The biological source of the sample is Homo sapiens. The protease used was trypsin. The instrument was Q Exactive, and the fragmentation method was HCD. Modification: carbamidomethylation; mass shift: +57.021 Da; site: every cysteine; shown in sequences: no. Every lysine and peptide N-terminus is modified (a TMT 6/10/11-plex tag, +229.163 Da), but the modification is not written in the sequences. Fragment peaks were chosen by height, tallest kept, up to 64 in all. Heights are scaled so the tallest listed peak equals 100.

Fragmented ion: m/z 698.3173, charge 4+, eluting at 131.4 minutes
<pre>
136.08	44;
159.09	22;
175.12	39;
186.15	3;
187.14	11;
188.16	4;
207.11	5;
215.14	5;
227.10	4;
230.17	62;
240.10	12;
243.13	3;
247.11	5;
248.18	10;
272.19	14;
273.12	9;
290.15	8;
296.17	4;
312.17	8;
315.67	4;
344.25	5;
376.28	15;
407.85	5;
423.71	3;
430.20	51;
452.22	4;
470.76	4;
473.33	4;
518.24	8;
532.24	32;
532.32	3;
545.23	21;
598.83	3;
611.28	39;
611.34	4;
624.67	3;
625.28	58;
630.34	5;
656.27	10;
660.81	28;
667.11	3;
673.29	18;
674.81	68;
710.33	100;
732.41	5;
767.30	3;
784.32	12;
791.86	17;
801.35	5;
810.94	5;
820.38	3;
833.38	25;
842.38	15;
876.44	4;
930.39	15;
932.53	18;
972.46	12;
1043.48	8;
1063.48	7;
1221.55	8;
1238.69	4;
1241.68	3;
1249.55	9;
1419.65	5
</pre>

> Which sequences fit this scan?
  ERDSEGCWVAYTLEQQDGM[Oxidation]DR 90%

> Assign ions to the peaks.
immonium Y at 136.08 | immonium W at 159.09 | y1 at 175.12 | internal TL-28 at 187.14 | internal TL at 215.14 | intact tag at 230.17 | internal LE at 243.13 | y2-17 at 273.12 | y2 at 290.15 | b3^2 at 315.67 | b5^2 at 423.71 | y4-64 at 430.20 | b6^2 at 452.22 | b7^2 at 532.24 | y9-18^2 at 545.23 | b8^2 at 625.28 | b3 at 630.34 | y6-64 at 673.29 | b9^2 at 674.81 | b10^2 at 710.33 | b11^2 at 791.86 | y7-64 at 801.35 | b12-18^2 at 833.38 | b12^2 at 842.38 | y8-64 at 930.39 | y9-64 at 1043.48 | b7 at 1063.48 | a8 at 1221.55 | b8 at 1249.55 | b10 at 1419.65

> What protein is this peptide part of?
Integrin beta-2 (ITGB2, P05107), residues 664 to 684.

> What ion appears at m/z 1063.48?
m/z 1063.48 is identified as b7, representing the first 7 residues (ERDSEGC), charge 1+.

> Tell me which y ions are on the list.
y1 and y2.